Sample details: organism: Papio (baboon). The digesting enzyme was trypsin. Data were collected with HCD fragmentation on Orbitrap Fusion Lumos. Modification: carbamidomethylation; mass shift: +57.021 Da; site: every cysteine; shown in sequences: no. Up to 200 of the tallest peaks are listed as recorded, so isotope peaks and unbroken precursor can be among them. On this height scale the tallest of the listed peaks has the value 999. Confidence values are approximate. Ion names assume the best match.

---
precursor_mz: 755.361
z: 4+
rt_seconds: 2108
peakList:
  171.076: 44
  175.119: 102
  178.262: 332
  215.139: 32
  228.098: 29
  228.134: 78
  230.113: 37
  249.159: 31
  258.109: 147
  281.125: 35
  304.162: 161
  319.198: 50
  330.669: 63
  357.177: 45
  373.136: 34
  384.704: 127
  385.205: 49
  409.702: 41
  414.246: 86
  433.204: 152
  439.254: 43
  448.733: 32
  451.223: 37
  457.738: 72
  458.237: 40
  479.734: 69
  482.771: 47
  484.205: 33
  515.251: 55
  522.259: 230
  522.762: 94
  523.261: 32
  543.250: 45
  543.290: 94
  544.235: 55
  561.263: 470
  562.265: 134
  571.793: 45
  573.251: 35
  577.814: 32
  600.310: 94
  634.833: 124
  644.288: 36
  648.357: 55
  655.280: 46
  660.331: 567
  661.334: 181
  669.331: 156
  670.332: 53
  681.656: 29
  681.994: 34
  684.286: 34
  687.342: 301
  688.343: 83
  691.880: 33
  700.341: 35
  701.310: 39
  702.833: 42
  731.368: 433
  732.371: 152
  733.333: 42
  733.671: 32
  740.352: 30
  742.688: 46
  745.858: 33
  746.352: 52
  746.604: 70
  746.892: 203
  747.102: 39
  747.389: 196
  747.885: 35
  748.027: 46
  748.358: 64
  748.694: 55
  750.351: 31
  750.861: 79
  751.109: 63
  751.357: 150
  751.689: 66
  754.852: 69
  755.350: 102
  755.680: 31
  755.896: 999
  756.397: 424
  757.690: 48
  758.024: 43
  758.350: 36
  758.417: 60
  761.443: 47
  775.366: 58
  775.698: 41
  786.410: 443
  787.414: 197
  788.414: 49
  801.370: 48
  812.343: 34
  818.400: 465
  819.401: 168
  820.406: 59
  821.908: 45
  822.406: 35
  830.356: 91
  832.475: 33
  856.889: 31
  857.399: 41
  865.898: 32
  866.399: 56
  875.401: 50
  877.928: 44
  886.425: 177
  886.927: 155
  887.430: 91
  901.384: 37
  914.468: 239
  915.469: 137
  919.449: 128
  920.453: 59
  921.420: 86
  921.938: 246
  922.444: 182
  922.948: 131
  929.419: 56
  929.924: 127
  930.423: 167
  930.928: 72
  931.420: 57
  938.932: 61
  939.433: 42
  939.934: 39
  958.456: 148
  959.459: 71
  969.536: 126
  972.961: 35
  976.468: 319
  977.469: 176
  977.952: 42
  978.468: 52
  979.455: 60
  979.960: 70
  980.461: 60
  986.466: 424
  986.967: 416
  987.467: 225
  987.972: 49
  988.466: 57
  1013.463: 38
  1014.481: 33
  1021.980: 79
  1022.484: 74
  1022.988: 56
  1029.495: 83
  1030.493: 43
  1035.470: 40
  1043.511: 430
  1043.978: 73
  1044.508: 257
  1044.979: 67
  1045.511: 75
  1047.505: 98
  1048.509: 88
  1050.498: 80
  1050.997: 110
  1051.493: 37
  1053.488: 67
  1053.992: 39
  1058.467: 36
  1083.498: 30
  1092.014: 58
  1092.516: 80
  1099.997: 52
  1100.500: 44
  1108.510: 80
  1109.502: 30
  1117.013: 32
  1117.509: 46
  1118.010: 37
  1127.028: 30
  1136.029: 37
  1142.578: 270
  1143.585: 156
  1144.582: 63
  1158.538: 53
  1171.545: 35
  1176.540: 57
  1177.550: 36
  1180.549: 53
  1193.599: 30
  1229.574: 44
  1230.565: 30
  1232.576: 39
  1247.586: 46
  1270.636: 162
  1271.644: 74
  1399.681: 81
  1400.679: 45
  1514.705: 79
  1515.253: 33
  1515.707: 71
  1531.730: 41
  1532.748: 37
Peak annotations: y1 = 175.119, y2 = 304.162, y3 = 433.204, y4 = 561.263, y5 = 660.331, y5(2+) = 330.669, y6 = 731.368, y7 = 818.400, y7(2+) = 409.702, y8 = 919.449, y9 = 976.468, y10 = 1047.505, y11 = 1176.540, y12 = 1247.586, y17(2+) = 938.932, y20(2+) = 1117.013, b4 = 414.246, b5 = 543.290, b6 = 600.310, b7 = 687.342, b8 = 786.410, b9 = 914.468, b9(2+) = 457.738, b10 = 1043.511, b10(2+) = 522.259, b11 = 1142.578, b11(2+) = 571.793, b12 = 1270.636, b13 = 1399.681, b13(2+) = 700.341, b14 = 1514.705, b15(2+) = 821.908, b16(2+) = 886.425, b17(2+) = 921.938, b18(2+) = 986.466, b19(2+) = 1021.980, b19(3+) = 681.656, b20(2+) = 1050.498, y4-H2O = 543.250, y4-NH3 = 544.235, y7-NH3 = 801.370, y8-H2O(2+) = 451.223, y9-H2O = 958.456, y9-H2O(2+) = 479.734, y10-H2O = 1029.495, y10-H2O(2+) = 515.251, y11-H2O = 1158.538, y16-H2O(2+) = 865.898, y17-H2O(2+) = 929.924, y17-NH3(2+) = 930.423, y18-H2O(2+) = 979.455, y19-H2O(2+) = 1043.978, y20-NH3(2+) = 1108.510, b7-H2O = 669.331, b8-H2O(2+) = 384.704, b9-H2O(2+) = 448.733, b18-NH3(2+) = 977.952, b19-NH3(2+) = 1013.463, b21-H2O(2+) = 1092.014, b22-NH3(2+) = 1136.029, b23-NH3(2+) = 1171.545, a8 = 758.417, parent-H2O(4+) = 750.861, parent-NH3(4+) = 751.109, internal-VQ = 228.134, internal-AGT = 230.113, internal-QE = 258.109, internal-VQE = 357.177, internal-QED = 373.136, b8-H2O(2+)+i = 385.205, b9(2+)+i = 458.237, b10(2+)+i = 522.762, b10(2+)+2i = 523.261, y4+i = 562.265, y5+i = 661.334, b7-H2O+i = 670.332, b19(3+)+i = 681.994, b7+i = 688.343, y6+i = 732.371, parent-NH3(4+)+i = 751.357, b8+i = 787.414, b8+2i = 788.414, y7+i = 819.401, y7+2i = 820.406, b15(2+)+i = 822.406, y16-H2O(2+)+i = 866.399, b16(2+)+i = 886.927, b16(2+)+2i = 887.430, b9+i = 915.469, y8+i = 920.453, b17(2+)+i = 922.444, b17(2+)+2i = 922.948, y17-NH3(2+)+i = 930.928, y17(2+)+i = 939.433, y17(2+)+2i = 939.934, y9-H2O+i = 959.459, y9+i = 977.469, y9+2i = 978.468, y18-H2O(2+)+i = 979.960, y18-H2O(2+)+2i = 980.461, b18(2+)+i = 986.967, b18(2+)+2i = 987.467, b18(2+)+3i = 987.972, b19(2+)+i = 1022.484, b19(2+)+2i = 1022.988, y10-H2O+i = 1030.493, b10+i = 1044.508, b10+2i = 1045.511, y10+i = 1048.509, b20(2+)+i = 1050.997, b20(2+)+2i = 1051.493, b21-H2O(2+)+i = 1092.516, y20(2+)+i = 1117.509, y20(2+)+2i = 1118.010, b11+i = 1143.585, b11+2i = 1144.582, y11+i = 1177.550, b12+i = 1271.644, b13+i = 1400.679, b14+i = 1515.707
Ranked matches:
1) RGTVEGSVQEVQEDKEAEAGTSAVQEER	0.99
Modified residues: none
Formula: C121H200N38O52
Theoretical neutral mass: 3017.4174 Da
Intensity explained: 71%
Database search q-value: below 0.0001
Source protein: PHD finger protein 24 (PHF24, A0A096P197)
Protein positions: 99-126
Measured neutral mass: 3017.415 Da